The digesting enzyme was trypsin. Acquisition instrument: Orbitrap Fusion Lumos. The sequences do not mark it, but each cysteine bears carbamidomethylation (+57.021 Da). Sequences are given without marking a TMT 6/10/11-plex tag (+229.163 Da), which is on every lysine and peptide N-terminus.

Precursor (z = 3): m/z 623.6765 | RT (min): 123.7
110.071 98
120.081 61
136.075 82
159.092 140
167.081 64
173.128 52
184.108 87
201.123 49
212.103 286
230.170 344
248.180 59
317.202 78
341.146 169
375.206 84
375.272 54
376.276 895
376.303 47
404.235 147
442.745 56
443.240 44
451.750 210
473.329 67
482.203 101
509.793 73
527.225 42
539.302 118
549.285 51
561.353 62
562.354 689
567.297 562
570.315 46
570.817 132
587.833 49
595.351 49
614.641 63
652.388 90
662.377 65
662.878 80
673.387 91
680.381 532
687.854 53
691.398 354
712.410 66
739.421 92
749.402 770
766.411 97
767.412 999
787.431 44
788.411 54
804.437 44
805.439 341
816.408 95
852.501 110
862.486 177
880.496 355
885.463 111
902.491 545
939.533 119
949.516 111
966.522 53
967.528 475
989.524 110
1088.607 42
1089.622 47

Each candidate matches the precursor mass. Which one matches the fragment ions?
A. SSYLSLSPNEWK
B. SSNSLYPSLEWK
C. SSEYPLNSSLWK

Choose A, SSYLSLSPNEWK. Matched b and y ions by option: 14 for A, 5 for B and 4 for C.

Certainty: secure, 99%
Identified fragments: 767.41 [b5], 376.28 [y1], 749.40 [b5-H2O], 562.35 [y2], 567.30 [b3], 902.49 [y5], 680.38 [b4], 967.53 [b7], 880.50 [b6], 691.40 [y3], 230.17 [tag ion], 805.44 [y4], 212.10 [int. PN], 451.75 [y5^2], 862.49 [b6-H2O], 341.15 [int. PNE], 404.24 [b2], 159.09 [imm. W], 939.53 [a7], 539.30 [a3], 949.52 [b7-H2O], 885.46 [y5-NH3], 852.50 [a6], 989.52 [y6], 739.42 [a5], 673.39 [y3-H2O], 652.39 [a4], 184.11 [int. PN-CO], 136.08 [imm. Y], 317.20 [b1], 662.38 [b4-H2O], 442.75 [y5-H2O^2], 788.41 [y4-NH3], 173.13 [int. LS-CO], 549.29 [b3-H2O], 201.12 [int. LS], 787.43 [y4-H2O], 443.24 [y5-NH3^2], 527.23 [int. PNEW]